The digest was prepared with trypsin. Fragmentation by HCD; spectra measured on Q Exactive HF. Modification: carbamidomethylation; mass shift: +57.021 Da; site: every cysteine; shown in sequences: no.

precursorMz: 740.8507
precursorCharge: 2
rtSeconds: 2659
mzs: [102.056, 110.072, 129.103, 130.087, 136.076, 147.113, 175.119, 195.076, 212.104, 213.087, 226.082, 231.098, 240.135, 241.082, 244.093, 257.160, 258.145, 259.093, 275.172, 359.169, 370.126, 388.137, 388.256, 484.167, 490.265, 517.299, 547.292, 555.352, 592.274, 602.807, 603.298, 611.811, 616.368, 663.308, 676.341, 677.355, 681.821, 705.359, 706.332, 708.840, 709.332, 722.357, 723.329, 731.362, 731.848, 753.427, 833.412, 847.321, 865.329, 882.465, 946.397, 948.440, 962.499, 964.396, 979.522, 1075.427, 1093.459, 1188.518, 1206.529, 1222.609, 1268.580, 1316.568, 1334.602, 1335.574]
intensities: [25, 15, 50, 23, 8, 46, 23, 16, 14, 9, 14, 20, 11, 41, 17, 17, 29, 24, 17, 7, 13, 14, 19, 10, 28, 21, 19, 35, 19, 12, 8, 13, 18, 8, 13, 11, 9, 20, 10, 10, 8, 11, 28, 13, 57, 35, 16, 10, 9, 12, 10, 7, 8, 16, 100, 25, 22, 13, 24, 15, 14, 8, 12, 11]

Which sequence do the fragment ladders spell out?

The 2+ precursor ion, m/z 740.8507, has neutral mass 1479.687 Da.

y-ion series, C-terminus onward, starting at 19.018 (water plus a proton):
y1 147.113: +128.095 = K
y2 275.172: +128.059 = Q
y3 388.256: +113.084 = L/I
y4 517.299: +129.043 = E
y5 616.368: +99.069 = V
y6 753.427: +137.059 = H
y7 882.465: +129.038 = E
y8 979.522: +97.057 = P
y10 1222.609: +243.087 = tentatively D + Q, or E + N, or G + W, order unknown
Difference between MH+ and the last y ion: 258.09 = perhaps E + E

Beginning at a proton (1.007), read the b ions from the N-terminus:
b2 259.093: +258.086 = perhaps E + E
b3 388.137: +129.044 = E
b? 865.329: +477.192 = an unread stretch
b? 964.396: +99.067 = V
b? 1206.529: +242.133 = tentatively E + L/I, or K + N, order unknown
Step from the final b ion to the whole peptide (MH+ - H2O): 256.15 = tentatively K + Q, order unknown

Between the cleavages of b 388.137 and y 979.522, by the precursor mass: 114.04 = N

The steps fix [gap 258.086]ENPEHVELQK, where a mass stands for residues that they leave open. Mass does not tell L from I, so L stands for either.

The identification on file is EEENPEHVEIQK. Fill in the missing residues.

258.086 = EE (calculated 258.085)
Total: 1479.684 Da calculated, 1479.687 Da from the precursor.

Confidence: 0.99
Peak labels:
147.11 y1
275.17 y2
388.26 y3
517.30 y4
616.37 y5
753.43 y6
882.47 y7
979.52 y8
490.27 y8^2
547.29 y9^2
1222.61 y10
611.81 y10^2
259.09 b2
388.14 b3
865.33 b7
964.40 b8
1206.53 b10
129.10 y1-18
130.09 y1-17
257.16 y2-18
258.15 y2-17
962.50 y8-17
602.81 y10-18^2
603.30 y10-17^2
241.08 b2-18
370.13 b3-18
484.17 b4-18
847.32 b7-18
946.40 b8-18
1075.43 b9-18
1188.52 b10-18
1316.57 b11-18
102.06 a1
231.10 a2
731.85 parent-18^2
212.10 NP internal
226.08 EN-18 internal
244.09 EN internal
592.27 PEHVE internal
705.36 PEHVEI internal
110.07 H immonium